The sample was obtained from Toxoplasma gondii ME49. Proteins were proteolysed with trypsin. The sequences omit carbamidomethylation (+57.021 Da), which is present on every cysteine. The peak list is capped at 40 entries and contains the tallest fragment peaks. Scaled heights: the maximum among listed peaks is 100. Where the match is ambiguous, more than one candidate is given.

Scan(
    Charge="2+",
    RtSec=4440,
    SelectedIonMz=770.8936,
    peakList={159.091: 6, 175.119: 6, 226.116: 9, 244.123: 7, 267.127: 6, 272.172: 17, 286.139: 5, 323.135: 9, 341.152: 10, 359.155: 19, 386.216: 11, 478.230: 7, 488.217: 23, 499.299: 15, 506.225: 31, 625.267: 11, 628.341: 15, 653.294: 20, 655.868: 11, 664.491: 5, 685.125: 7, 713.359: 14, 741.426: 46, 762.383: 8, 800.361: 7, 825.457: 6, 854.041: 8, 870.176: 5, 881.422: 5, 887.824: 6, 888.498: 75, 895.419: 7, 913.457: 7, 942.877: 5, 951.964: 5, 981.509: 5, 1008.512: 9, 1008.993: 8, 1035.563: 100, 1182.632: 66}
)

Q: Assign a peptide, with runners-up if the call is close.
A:
1. DDKFFFLELNPR | 99%

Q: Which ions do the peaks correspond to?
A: {"175.119": "y_1", "272.172": "y_2", "359.155": "b_3", "386.216": "y_3", "478.230": "a_4", "488.217": "b_4-H2O", "499.299": "y_4", "506.225": "b_4", "628.341": "y_5", "653.294": "b_5", "655.868": "y_10++", "741.426": "y_6", "762.383": "p-NH3++", "800.361": "b_6", "888.498": "y_7", "1035.563": "y_8", "1182.632": "y_9"}

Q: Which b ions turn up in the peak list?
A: b3, b4, b5 and b6.

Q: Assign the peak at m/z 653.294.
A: The peak at m/z 653.294 belongs to b_5, i.e. the first 5 residues (DDKFF), charge 1+.